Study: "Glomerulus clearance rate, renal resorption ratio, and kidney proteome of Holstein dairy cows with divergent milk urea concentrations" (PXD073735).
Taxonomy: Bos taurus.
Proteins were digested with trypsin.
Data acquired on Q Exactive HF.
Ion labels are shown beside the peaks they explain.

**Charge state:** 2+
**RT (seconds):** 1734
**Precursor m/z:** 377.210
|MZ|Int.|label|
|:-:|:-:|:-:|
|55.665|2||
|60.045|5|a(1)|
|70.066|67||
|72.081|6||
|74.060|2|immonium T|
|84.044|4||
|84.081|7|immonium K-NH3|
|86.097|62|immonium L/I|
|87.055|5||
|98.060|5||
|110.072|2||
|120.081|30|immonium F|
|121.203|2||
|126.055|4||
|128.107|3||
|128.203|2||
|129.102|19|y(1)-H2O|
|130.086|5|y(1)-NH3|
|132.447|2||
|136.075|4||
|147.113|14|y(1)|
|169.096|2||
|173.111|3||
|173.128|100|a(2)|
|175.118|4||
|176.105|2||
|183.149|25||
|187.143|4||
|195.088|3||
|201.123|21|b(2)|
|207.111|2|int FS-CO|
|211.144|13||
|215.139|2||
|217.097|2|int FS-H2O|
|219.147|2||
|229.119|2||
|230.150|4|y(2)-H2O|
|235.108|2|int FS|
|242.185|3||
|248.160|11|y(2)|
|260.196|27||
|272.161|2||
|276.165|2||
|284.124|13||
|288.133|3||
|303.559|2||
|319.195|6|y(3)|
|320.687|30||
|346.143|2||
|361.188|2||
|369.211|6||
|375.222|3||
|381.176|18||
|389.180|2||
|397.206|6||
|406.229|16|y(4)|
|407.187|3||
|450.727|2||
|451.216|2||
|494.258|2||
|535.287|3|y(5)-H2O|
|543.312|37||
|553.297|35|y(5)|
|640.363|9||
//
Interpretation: SLFSATK - 99%
Modified residues: none; Monoisotopic mass: 752.4069 Da; Intensity explained: 50%; Bond coverage: 5 of 6; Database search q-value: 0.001; Protein: Trafficking protein particle complex subunit 8 (TRAPPC8, A0A3Q1N5L8); Location: 384-390; Organism: Bos taurus; Residues whose order the peaks leave open: S1-L2